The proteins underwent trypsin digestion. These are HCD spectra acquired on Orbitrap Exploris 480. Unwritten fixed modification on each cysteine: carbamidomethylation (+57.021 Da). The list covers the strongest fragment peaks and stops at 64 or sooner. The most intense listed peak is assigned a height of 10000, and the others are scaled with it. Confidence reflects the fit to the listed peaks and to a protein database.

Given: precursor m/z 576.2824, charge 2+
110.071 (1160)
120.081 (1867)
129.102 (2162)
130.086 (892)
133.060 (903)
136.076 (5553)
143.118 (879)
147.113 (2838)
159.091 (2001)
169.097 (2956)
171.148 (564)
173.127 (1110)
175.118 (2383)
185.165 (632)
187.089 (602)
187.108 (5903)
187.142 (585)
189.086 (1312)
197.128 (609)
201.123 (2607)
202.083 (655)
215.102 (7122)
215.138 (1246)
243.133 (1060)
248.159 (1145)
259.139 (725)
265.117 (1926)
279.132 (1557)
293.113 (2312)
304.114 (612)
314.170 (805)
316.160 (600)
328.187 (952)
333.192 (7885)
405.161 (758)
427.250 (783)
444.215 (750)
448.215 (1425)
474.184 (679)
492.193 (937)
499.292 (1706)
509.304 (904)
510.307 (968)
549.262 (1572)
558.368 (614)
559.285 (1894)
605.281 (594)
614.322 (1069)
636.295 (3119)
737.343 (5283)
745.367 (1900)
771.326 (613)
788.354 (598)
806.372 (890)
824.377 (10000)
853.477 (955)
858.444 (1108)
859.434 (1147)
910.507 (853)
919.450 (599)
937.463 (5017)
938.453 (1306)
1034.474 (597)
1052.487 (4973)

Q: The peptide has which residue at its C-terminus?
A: Lysine, symbol K.

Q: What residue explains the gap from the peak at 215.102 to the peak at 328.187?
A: The spacing comes out at 113.085. That corresponds to leucine or isoleucine (L/I), residue mass 113.084.

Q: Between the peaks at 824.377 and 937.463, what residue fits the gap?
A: Delta = 113.086; match: leucine or isoleucine (L/I) (residue mass 113.084).

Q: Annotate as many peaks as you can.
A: y1 at 147.113, y2 at 333.192, y3 at 448.215, y4 at 549.262, y5 at 636.295, y6 at 737.343, y7 at 824.377, y8 at 937.463, y9 at 1052.487, b2 at 215.102, b3 at 328.187, y1-H2O at 129.102, y1-NH3 at 130.086, y7-H2O at 806.372, y8-H2O at 919.450, y9-H2O at 1034.474, a2 at 187.108, internal LS-CO at 173.127, internal ST at 189.086, internal LS at 201.123, internal STD at 304.114, internal TSTD at 405.161, immonium W at 159.091

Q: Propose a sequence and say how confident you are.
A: VDLSTSTDWK (prob. 0.99)

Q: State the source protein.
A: ADP-ribose glycohydrolase MACROD1 (MACROD1, Q9BQ69), residues 87 to 96.

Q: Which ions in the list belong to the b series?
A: b2 and b3.

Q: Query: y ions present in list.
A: y1, y2, y3, y4, y5, y6, y7, y8 and y9.